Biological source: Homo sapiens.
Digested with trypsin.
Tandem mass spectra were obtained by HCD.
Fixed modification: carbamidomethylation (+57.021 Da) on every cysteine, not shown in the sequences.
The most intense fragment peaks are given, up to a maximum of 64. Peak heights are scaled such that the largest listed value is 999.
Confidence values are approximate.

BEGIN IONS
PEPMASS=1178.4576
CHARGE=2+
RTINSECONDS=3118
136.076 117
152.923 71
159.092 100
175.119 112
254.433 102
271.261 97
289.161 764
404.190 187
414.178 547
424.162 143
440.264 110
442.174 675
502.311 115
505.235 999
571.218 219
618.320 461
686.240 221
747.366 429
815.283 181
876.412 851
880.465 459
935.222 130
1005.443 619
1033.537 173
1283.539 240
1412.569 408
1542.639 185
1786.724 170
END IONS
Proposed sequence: [Gln->pyro-Glu]-QGSWEDEEEDYEEELTDNR, high
Molecular formula: C97H134N24O45 | Calculated monoisotopic mass: 2354.8935 Da | Intensity explained: 82% | Cleavages seen: 14 of 18 | Protein match: Voltage-dependent L-type calcium channel subunit beta-1 (CACNB1, Q02641) | Protein's organism: Homo sapiens | Measured neutral mass: 2354.901 Da
Peaks accounted for: 505.24 is y4, 876.41 is y7, 289.16 is y2, 442.17 is b4, 1005.44 is y8, 414.18 is a4, 618.32 is y5, 747.37 is y6, 1412.57 is y11, 1283.54 is y10, 686.24 is b6, 571.22 is b5, 404.19 is y3, 815.28 is b7, 424.16 is b4-18, 136.08 is immonium Y, 175.12 is y1, 159.09 is immonium W